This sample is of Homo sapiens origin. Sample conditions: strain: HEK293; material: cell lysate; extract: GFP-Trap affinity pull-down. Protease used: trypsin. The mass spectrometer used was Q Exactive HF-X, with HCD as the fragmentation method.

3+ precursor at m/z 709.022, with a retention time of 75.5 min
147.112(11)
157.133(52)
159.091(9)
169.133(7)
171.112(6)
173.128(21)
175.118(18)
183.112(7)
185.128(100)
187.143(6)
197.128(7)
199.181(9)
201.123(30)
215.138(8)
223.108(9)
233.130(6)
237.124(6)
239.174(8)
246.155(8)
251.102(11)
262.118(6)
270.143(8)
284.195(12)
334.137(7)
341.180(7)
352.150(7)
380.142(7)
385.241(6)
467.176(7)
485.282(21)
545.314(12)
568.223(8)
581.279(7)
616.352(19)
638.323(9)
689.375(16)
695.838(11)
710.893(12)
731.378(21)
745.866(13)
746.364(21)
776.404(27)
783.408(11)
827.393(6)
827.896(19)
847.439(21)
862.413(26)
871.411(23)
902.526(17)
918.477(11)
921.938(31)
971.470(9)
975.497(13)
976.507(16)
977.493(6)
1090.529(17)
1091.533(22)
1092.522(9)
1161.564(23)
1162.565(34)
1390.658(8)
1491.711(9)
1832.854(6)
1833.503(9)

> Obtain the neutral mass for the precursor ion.
2124.044 Da, the result of (m/z minus 1.00728) times 3.

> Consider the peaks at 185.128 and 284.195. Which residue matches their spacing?
The spacing comes out at 99.067. That corresponds to valine (V), residue mass 99.068.

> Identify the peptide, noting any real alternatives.
LAVTSYTDIADLMDAGNKAR
Estimated confidence: 0.99

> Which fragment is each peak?
175.118: y1 +R
246.155: y2 +A
545.314: y5 +GNK
616.352: y6 +A
731.378: y7 +D
862.413: y8 +M
975.497: y9 +L
1090.529: y10 +D
1161.564: y11 +A
581.279: y11^2
745.866: y14^2 +TDI
827.393: y15^2 +Y
185.128: b2 +LA
284.195: b3 +V
385.241: b4 +T
1491.711: b14-H2O
157.133: a2
334.137: int. TSY-H2O
352.150: int. TSY
380.142: int. YTD
467.176: int. SYTD
746.364: y14^2 isotope
976.507: y9 isotope
1091.533: y10 isotope

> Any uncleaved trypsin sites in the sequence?
missed=1; after K18.

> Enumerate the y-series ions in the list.
y1, y2, y5, y6, y7, y8, y9, y10, y11, y14 and y15.

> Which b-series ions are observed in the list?
b2, b3 and b4.

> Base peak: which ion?
The peak at m/z 185.128 is assigned to b2, which represents the first 2 residues (LA), charge 1+.